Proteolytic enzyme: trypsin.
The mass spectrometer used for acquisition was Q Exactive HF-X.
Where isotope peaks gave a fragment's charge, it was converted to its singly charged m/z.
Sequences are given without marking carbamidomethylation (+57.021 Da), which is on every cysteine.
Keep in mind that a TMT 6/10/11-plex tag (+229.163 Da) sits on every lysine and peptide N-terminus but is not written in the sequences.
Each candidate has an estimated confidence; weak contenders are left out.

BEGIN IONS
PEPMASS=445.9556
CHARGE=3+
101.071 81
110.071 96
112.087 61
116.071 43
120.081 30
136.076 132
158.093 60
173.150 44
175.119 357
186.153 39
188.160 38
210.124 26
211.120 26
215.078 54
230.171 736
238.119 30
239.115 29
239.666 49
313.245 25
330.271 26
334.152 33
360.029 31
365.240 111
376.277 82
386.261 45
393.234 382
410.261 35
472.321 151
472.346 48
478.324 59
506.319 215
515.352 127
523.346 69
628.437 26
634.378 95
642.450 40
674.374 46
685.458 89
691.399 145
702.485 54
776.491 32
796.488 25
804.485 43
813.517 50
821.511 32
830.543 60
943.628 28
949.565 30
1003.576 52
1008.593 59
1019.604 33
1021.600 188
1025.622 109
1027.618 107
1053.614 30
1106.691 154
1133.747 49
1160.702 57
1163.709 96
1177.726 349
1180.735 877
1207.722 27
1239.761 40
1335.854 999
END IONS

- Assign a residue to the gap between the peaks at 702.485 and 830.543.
  The match is glutamine (Q): gap 128.058, residue mass 128.059.

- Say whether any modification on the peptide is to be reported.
  The answer is no.

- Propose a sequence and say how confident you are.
  YIQGLKR (confidence 0.99)

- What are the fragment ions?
  precursor 1335.854, intact tag 230.171, b1 393.234, y1 175.119, b2 506.319, y6^2 472.321, b4 691.399, imm(Y) 136.076, y2-17 515.352, a1 365.240, b3 634.378, y4-17 685.458, imm(Q) 101.071, imm(R-17) 112.087, y1-17 158.093, y5 830.543, a2 478.324, y4 702.485, y5-17 813.517, b4-17 674.374, b5 804.485, a5 776.491, y6 943.628, y3-17 628.437